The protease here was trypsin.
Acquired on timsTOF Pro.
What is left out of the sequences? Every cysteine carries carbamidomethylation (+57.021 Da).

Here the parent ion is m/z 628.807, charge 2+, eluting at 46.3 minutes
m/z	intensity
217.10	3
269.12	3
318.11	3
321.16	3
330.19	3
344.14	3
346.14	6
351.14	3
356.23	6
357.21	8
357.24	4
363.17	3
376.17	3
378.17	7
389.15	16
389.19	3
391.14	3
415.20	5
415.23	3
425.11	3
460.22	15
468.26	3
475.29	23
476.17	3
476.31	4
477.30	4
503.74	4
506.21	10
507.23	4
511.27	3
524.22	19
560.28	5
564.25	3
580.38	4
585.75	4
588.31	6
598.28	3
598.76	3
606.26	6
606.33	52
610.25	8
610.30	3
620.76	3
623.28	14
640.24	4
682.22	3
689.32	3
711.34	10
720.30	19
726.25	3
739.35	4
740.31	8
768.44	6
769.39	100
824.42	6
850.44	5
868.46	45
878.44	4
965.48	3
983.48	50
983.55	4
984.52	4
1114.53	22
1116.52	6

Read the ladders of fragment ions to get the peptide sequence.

The precursor at m/z 628.807, charge 2+, has a neutral mass of 1255.599 Da.

y ladder as read from the C-terminus, with water plus a proton (19.018) as the base:
y? 475.29: +456.27 = residues left unassigned
y? 606.33: +131.04 = M
y? 769.39: +163.06 = Y
y? 868.46: +99.07 = V
y? 983.48: +115.02 = D
y? 1114.53: +131.05 = M
MH+ - last y ion: 142.08 = perhaps A + A

Result: [142.08]MDVYM[456.27], incomplete where a mass is shown.

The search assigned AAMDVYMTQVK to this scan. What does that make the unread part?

The gap of 142.08 is AA, calculated 142.074.
The gap of 456.27 is TQVK, calculated 456.270.
Calculated mass 1255.594 Da; observed 1255.599 Da.

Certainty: 99%
What each peak is:
475.29 y4
606.33 y5
769.39 y6
868.46 y7
983.48 y8
1114.53 y9
389.15 b4
356.23 y3-18
357.21 y3-17
588.31 y5-18
850.44 y7-18
318.11 int(AMD)
346.14 int(MDV)
378.17 int(DVY)
460.22 int(MTQV)
524.22 int(YMTQ)